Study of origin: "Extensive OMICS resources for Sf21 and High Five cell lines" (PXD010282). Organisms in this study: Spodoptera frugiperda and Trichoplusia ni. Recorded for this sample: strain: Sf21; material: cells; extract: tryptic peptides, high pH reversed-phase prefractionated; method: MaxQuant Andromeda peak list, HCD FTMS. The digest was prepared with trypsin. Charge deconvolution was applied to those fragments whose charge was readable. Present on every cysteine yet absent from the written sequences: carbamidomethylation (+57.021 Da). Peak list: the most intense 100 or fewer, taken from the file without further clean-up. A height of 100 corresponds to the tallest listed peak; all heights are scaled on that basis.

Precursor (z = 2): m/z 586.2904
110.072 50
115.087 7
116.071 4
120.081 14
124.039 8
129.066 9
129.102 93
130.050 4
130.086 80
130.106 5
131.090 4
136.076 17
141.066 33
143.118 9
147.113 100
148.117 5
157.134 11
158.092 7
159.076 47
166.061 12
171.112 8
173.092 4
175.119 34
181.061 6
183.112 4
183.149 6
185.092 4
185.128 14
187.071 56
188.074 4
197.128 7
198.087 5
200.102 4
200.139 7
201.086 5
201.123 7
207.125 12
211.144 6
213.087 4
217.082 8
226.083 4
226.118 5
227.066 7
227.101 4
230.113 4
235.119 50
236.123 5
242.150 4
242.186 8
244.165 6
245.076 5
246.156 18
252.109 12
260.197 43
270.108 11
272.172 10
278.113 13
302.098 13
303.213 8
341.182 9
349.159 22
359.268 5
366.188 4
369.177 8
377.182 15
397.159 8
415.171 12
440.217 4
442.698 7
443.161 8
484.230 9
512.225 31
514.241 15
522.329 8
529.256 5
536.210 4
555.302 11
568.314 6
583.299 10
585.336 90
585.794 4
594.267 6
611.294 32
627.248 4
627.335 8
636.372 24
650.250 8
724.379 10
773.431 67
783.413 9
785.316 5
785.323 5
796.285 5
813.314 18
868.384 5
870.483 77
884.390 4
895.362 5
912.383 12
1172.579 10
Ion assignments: 147.11: y1 | 260.20: y2 | 359.27: y3 | 522.33: y4 | 636.37: y5 | 773.43: y6 | 870.48: y7 | 187.07: b2 | 302.10: b3 | 536.21: b5 | 650.25: b6 | 813.31: b7 | 912.38: b8 | 129.10: y1-H2O | 130.09: y1-NH3 | 242.19: y2-H2O | 796.29: b7-NH3 | 895.36: b8-NH3 | 159.08: a2 | 785.32: a7 | 884.39: a8 | 185.09: internal-DP-CO | 207.13: internal-PH-CO | 213.09: internal-DP | 217.08: internal-ED-CO | 227.07: internal-ED-H2O | 235.12: internal-PH | 245.08: internal-ED | 252.11: internal-HN | 278.11: internal-NY | 349.16: internal-PHN | 377.18: internal-NYV | 415.17: internal-HNY | 512.23: internal-PHNY | 514.24: internal-HNYV | 611.29: internal-PHNYV | 724.38: internal-PHNYVL | 110.07: Imm-H | 136.08: Imm-Y | 130.11: y1-H2O iso1 | 131.09: y1-NH3 iso1 | 148.12: y1 iso1 | 188.07: b2 iso1 | 236.12: internal-PH iso1
Leading candidate: GEDPHNYVLK [confident]
Modified residues: none
Theoretical neutral mass: 1170.5669 Da
Precursor error: -0.6 ppm
Matched intensity: 66%
Bonds covered: 8 of 9
Precursor neutral mass: 1170.566 Da
Stretches of unproven order: G1-E2